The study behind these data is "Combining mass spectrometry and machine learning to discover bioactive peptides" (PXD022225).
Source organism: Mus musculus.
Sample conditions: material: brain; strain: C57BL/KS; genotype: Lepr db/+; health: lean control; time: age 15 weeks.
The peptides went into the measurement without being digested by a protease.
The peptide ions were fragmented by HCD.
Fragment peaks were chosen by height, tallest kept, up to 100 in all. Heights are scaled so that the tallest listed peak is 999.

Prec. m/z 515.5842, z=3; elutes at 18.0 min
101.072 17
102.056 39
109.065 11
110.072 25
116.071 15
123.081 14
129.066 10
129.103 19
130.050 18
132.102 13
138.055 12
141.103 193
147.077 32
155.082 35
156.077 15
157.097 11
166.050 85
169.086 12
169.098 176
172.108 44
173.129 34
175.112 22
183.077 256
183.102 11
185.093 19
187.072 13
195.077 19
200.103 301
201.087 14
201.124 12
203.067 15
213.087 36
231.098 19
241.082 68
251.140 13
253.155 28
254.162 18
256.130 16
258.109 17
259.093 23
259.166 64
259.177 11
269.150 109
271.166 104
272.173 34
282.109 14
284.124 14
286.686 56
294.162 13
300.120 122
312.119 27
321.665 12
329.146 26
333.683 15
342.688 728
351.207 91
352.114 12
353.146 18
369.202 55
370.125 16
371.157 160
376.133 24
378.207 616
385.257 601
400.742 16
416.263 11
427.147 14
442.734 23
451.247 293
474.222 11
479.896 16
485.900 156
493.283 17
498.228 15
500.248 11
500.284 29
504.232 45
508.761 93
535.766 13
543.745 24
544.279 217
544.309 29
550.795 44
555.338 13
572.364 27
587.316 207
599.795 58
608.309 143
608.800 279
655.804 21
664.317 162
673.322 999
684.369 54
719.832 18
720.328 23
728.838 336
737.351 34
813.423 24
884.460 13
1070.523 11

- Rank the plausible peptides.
  AQEEADAEERRLQ
P(correct): 99%

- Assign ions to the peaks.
  673.322: y11²⁺ | 728.838: y12-NH3²⁺ | 200.103: b2 | 451.247: y7²⁺ | 608.800: y10²⁺ | 183.077: b2-NH3 | 544.279: y9²⁺ | 664.317: y11-H2O²⁺ | 508.761: y8²⁺ | 351.207: y5²⁺ | 241.082: internal EE-H2O | 599.795: y10-H2O²⁺ | 286.686: y4²⁺ | 172.108: a2 | 102.056: imm(E) | 737.351: y12²⁺ | 147.077: y1 | 572.364: y4 | 312.119: b3-NH3 | 329.146: b3 | 813.423: y6-NH3 | 259.093: internal EE | 442.734: y7-NH3²⁺ | 231.098: internal EE-CO | 130.050: y1-NH3 | 258.109: internal QE | 101.072: imm(Q) | 201.087: internal EA | 884.460: y7-NH3 | 535.766: y9-NH3²⁺ | 555.338: y4-NH3 | 187.072: internal AD | 1070.523: y9-NH3 | 416.263: y3 | 500.248: y8-NH3²⁺ | 129.066: y1-H2O

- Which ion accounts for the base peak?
  The peak at m/z 673.322 is assigned to y11²⁺, which represents the last 11 residues (EEADAEERRLQ), charge 2+.